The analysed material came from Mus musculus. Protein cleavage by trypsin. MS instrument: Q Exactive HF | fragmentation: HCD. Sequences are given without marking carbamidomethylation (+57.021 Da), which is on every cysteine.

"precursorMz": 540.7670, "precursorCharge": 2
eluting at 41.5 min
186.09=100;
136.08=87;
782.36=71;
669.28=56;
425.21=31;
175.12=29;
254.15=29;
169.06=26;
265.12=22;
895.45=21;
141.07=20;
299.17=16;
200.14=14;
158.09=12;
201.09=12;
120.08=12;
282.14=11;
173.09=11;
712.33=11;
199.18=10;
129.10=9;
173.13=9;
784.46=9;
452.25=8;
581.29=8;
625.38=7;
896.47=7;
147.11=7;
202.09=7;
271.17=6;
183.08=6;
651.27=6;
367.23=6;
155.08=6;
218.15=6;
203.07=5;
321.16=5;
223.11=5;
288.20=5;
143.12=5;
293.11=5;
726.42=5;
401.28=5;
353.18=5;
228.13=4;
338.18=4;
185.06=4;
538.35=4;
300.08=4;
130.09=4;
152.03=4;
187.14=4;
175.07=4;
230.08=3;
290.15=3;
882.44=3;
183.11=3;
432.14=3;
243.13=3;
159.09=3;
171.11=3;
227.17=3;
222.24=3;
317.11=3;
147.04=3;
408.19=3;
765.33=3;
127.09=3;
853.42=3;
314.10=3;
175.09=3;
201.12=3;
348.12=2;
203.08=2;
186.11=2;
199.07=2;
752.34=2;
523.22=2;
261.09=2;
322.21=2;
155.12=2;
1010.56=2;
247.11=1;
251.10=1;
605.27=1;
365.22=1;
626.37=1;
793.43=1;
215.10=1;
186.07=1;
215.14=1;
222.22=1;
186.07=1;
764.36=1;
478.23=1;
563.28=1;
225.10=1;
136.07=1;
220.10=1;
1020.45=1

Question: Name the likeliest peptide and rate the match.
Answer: ANILEDSYR
P(correct): 0.99

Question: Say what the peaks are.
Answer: 175.12: y1, 338.18: y2, 425.21: y3, 669.28: y5, 782.36: y6, 895.45: y7, 186.09: b2, 299.17: b3, 321.16: y2-NH3, 408.19: y3-NH3, 523.22: y4-NH3, 651.27: y5-H2O, 764.36: y6-H2O, 765.33: y6-NH3, 169.06: b2-NH3, 282.14: b3-NH3, 158.09: a2, 271.17: a3, 175.07: internal-DS-CO, 185.06: internal-DS-H2O, 199.18: internal-IL-CO, 200.14: internal-NI-CO, 203.07: internal-DS, 215.14: internal-LE-CO, 223.11: internal-SY-CO, 227.17: internal-IL, 228.13: internal-NI, 243.13: internal-LE, 251.10: internal-SY, 136.08: immonium Y
Further peaks fit a co-eluting peptide: EAVAMESFAK, charge 2, m/z 541.76; its peaks: 147.11: y1, 201.09: b2, 218.15: y2, 365.22: y3, 452.25: y4, 581.29: y5, 712.33: y6, 882.44: y8